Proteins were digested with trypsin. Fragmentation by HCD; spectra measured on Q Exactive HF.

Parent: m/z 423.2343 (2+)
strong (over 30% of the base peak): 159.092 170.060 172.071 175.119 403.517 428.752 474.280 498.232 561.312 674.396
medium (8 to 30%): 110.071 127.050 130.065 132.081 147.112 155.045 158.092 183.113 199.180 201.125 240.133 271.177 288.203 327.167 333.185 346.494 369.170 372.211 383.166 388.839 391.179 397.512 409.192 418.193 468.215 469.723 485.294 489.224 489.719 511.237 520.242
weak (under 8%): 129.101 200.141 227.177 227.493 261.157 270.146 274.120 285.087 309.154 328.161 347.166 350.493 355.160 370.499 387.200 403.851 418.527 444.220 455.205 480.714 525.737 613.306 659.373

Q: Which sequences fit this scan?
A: GNLSWLR - 99%

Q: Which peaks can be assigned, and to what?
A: 155.045 -> b2-NH3+, 158.092 -> y1-NH3+, 159.092 -> Imm-W, 172.071 -> b2+, 175.119 -> y1+, 183.113 -> internal-LS-H2O, 201.125 -> internal-LS, 271.177 -> y2-NH3+, 274.120 -> internal-SW, 288.203 -> y2+, 355.160 -> b4-NH3+, 387.200 -> internal-LSW, 474.280 -> y3+, 561.312 -> y4+, 674.396 -> y5+

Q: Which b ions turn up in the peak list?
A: b2.

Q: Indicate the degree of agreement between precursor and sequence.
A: Calculated m/z: 423.2350; error: -1.8 ppm.

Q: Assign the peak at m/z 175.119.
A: Peak at m/z 175.119, assigned y1+: the last residue (R), charge 1+.

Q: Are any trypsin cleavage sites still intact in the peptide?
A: No site was missed.